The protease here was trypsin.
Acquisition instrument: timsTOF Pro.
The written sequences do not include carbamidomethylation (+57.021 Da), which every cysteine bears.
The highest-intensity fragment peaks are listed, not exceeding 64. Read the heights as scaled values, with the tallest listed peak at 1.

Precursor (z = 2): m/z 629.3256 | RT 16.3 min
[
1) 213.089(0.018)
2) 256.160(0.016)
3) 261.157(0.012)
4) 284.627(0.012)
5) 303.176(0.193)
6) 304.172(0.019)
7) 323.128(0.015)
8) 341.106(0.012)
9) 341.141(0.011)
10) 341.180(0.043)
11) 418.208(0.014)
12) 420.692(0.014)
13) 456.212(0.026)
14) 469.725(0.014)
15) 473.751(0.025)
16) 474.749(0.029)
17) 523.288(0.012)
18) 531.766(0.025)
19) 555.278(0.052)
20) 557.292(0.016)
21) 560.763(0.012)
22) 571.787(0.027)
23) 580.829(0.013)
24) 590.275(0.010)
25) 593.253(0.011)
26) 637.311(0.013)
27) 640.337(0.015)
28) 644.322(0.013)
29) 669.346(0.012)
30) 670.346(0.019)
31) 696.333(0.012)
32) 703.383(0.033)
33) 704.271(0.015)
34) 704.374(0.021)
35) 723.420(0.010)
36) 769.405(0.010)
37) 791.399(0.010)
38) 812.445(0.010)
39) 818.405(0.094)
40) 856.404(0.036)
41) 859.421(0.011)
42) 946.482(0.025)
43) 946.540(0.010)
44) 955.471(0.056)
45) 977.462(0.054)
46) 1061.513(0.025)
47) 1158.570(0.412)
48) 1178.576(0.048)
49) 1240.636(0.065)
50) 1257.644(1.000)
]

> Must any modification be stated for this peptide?
No, nothing to report.

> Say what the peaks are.
303.176 is y2 +QR, 418.208 is y3 +D, 703.383 is y6 +LTA, 818.405 is y7 +D, 946.482 is y8 +K, 473.751 is y8++, 1061.513 is y9 +D, 1158.570 is y10 +P, 555.278 is b5, 769.405 is b7 +LT, 955.471 is b9 +AD, 469.725 is b9-NH3++, 1257.644 is prec, 341.180 is int PDK

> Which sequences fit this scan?
VPDKDLTADQR
P(correct): 0.99
Alternative assignments: none

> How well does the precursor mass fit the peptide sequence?
Calculated m/z 629.3253 implies an error of +0.5 ppm.